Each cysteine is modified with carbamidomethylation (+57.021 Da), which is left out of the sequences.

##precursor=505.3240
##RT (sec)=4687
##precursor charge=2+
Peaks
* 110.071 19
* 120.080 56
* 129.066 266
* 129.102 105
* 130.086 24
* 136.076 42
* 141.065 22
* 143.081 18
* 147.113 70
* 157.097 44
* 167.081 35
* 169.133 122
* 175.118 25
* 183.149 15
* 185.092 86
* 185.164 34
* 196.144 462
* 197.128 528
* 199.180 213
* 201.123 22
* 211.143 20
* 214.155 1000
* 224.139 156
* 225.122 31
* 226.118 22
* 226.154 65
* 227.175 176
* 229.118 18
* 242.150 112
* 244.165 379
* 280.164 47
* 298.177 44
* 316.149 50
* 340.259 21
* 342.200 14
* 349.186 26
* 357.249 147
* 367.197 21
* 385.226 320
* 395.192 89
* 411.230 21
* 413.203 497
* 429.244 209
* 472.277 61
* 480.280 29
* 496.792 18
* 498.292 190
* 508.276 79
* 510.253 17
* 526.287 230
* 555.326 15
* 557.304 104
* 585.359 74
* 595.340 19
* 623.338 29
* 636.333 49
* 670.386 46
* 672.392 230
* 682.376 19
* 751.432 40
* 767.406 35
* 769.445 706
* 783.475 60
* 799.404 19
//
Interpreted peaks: y1 +K = 147.113 | y5 = 429.244 | y7 +GA = 557.304 | y8 +L = 670.386 | y9 +L = 783.475 | b2 +LI = 227.175 | b3 +L = 340.259 | y1-H2O = 129.102 | y1-NH3 = 130.086 | a2 = 199.180
Suggested sequence: LILLGAPGAGK
Confidence in the match: 0.90
Elemental formula: C47H84N12O12
Monoisotopic mass: 1008.6332 Da
Share of listed intensity explained: 13%
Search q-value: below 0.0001
Source protein: Adenylate kinase (adk, Q1LR08)
Species: Cupriavidus metallidurans
Measured neutral mass: 1008.633 Da
Order not fixed by the main ion series: G5-A6, P7-G10
Likely co-fragmented peptide: QIPSLDLPK/2 at m/z 505.80, with b2 = 242.150 | y2 = 244.165 | y3 = 357.249 | y4 = 472.277 | y5 = 585.359 | y6 = 672.392 | y7 = 769.445

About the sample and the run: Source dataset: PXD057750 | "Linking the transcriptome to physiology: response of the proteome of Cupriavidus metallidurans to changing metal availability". Sample from Cupriavidus metallidurans CH34. Sample details: medium: Tris-buffered mineral salt medium with sodium gluconate. Digestion was done with trypsin. Instrument: Orbitrap Exploris 480, HCD.